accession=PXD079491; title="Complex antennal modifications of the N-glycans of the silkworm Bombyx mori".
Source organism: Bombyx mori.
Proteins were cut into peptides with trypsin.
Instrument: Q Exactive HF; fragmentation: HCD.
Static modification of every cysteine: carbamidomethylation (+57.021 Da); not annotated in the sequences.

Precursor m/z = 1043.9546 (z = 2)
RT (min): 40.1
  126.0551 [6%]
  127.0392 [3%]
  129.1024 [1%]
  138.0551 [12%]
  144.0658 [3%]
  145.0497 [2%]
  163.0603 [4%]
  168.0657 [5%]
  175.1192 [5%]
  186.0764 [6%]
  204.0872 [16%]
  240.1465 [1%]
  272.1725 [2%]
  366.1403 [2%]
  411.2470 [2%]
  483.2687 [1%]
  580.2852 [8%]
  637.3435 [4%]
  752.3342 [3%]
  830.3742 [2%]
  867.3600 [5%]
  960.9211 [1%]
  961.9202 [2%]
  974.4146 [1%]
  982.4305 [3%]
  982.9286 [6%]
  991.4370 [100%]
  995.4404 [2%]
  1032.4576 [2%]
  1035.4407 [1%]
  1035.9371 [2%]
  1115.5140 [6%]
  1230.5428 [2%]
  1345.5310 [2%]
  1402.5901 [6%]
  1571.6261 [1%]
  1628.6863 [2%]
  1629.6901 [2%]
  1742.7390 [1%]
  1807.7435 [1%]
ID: [+42.0106]-M[+15.9949]RPQNGDDGYEEPEVHR
ID confidence: 0.90
Mods: acetylation on the N-terminus and oxidation on M1
Calculated mass: 2085.8810 Da
Precursor mass error: +6.5 ppm
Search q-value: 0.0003
Residues whose order the peaks leave open: M1-N5, G6-D7, G9-E12, P13-E14, V15-H16
Annotated peaks:
175.1192  y1
411.2470  y3
637.3435  y5
1035.4407  prec-NH3^2
1035.9371  prec-NH3^2 iso1
1115.5140  y9
1230.5428  y10
1402.5901  y12